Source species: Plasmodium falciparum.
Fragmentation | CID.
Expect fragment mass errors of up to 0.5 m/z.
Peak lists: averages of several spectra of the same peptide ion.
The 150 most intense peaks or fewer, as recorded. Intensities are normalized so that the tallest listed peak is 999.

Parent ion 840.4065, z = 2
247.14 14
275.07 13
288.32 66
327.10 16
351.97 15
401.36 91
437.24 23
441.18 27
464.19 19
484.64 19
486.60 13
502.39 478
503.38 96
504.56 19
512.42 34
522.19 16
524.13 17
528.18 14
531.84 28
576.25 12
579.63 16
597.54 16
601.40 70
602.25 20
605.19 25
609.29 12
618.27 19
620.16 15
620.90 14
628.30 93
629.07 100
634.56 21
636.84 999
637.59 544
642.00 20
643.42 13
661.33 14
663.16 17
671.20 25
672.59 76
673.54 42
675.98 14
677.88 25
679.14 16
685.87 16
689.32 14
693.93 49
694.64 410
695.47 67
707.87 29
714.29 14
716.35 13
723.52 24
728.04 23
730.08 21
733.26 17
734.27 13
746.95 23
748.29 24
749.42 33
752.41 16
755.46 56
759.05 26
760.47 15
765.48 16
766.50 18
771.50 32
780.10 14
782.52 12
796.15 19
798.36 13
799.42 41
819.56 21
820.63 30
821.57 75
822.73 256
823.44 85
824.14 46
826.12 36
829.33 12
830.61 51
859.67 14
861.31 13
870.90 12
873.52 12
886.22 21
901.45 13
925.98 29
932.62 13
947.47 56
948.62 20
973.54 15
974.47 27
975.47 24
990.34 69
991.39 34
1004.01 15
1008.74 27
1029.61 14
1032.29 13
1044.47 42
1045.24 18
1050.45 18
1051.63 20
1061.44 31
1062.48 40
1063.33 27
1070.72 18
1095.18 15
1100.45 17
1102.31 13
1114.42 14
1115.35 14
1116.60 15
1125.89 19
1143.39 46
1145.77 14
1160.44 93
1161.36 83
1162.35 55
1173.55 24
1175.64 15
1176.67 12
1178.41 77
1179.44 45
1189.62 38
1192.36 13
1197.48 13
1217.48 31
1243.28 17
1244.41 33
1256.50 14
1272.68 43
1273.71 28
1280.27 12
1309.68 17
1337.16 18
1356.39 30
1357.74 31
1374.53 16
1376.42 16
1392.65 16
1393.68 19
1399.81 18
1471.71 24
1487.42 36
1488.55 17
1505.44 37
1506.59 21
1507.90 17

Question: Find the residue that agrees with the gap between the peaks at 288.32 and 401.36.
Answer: The difference is 113.04, which corresponds to leucine or isoleucine (L/I), residue mass 113.08.

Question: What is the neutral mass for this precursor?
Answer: The value is 1678.798 Da, the product of (m/z − 1.00728) and 2.

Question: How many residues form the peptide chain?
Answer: 14 residues in total.

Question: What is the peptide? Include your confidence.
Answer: EYDPNNQM(ox)AVTLLR
Certainty: near certain, 99%

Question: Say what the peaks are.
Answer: 288.32 = y2; 401.36 = y3; 502.39 = y4; 503.38 = y4 isotope; 628.30 = y11-H2O++ or y11-NH3++; 636.84 = y11++; 672.59 = y6; 673.54 = y6 isotope; 694.64 = y12++; 819.56 = y7; 947.47 = y8; 948.62 = y8 isotope; 990.34 = b8-H2O; 1062.48 = b9-NH3; 1063.33 = b9-NH3 isotope; 1160.44 = b10-H2O; 1161.36 = b10-H2O isotope; 1178.41 = b10; 1179.44 = b10 isotope; 1272.68 = y11; 1273.71 = y11 isotope

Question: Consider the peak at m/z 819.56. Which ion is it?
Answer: m/z 819.56 is y7: the last 7 residues (MAVTLLR), charge 1+.

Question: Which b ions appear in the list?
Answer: b10.

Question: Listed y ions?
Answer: y2, y3, y4, y6, y7, y8, y11 and y12.